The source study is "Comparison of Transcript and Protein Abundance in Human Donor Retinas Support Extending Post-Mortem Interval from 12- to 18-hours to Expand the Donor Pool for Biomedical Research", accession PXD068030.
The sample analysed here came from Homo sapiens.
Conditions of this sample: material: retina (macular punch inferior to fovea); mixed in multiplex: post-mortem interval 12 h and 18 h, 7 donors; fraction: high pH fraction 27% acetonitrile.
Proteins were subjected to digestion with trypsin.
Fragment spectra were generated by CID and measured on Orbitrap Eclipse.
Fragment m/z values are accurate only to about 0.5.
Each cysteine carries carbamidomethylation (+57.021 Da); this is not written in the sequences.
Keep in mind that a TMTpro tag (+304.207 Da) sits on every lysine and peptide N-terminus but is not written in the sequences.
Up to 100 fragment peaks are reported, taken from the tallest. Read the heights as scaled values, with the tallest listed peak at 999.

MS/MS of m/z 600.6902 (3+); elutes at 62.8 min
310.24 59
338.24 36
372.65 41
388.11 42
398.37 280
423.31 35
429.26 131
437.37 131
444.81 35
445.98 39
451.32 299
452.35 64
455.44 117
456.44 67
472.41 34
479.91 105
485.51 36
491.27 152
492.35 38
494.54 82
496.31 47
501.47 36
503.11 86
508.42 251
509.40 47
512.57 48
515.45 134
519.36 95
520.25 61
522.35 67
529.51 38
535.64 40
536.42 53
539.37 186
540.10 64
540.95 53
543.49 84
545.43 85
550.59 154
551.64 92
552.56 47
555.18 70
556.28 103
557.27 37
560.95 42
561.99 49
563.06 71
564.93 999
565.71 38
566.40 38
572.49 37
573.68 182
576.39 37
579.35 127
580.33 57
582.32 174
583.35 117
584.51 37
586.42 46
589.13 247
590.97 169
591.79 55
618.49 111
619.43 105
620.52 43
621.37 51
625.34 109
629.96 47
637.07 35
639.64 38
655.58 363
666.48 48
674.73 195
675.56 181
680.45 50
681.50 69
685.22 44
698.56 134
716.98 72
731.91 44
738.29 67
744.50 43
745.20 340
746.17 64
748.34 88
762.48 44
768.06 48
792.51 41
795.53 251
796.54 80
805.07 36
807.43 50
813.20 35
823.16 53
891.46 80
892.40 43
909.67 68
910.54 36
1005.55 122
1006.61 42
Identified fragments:
- y(7)++, 398.37
- y(8)++, 455.44
- b(7)-H2O++, 494.54
- b(2), 519.36
- b(3), 618.49
- y(6), 698.56
- b(5)-H2O, 744.50
- b(5), 762.48
- y(7), 795.53
- y(7) 13C, 796.54
- y(8), 909.67
- y(8) 13C, 910.54
- b(7), 1005.55
- b(7) 13C, 1006.61
ID: TLVGSENPPLTVIR
Chance of being right: 0.99
Not ruled out: none close
Theoretical neutral mass: 1799.0477 Da
Explained intensity: 16%
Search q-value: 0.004
Protein's organism: Homo sapiens
Neutral mass: 1799.049 Da